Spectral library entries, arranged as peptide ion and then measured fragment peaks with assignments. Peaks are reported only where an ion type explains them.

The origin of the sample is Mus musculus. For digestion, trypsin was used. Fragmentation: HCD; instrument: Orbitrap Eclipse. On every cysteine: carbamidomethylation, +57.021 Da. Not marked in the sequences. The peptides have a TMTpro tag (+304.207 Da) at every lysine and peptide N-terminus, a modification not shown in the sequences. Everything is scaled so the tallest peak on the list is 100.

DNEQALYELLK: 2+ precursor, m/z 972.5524
305.215 : 28 intact tag;
420.242 : 26 b1;
443.189 : 12 int. NEQA;
451.320 : 100 y1;
534.284 : 21 b2;
564.404 : 45 y2;
663.327 : 30 b3;
677.488 : 23 y3;
788.522 : 13 y4-H2O;
791.386 : 45 b4;
806.532 : 28 y4;
834.429 : 10 a5;
862.422 : 72 b5;
947.510 : 7 a6;
958.479 : 12 b6-NH3;
969.594 : 33 y5;
975.507 : 79 b6;
1082.675 : 16 y6;
1110.579 : 10 a7;
1138.568 : 50 b7;
1153.714 : 15 y7;
1267.613 : 69 b8;
1281.766 : 12 y8;
1380.695 : 41 b9;
1493.780 : 14 b10
How sure: 99%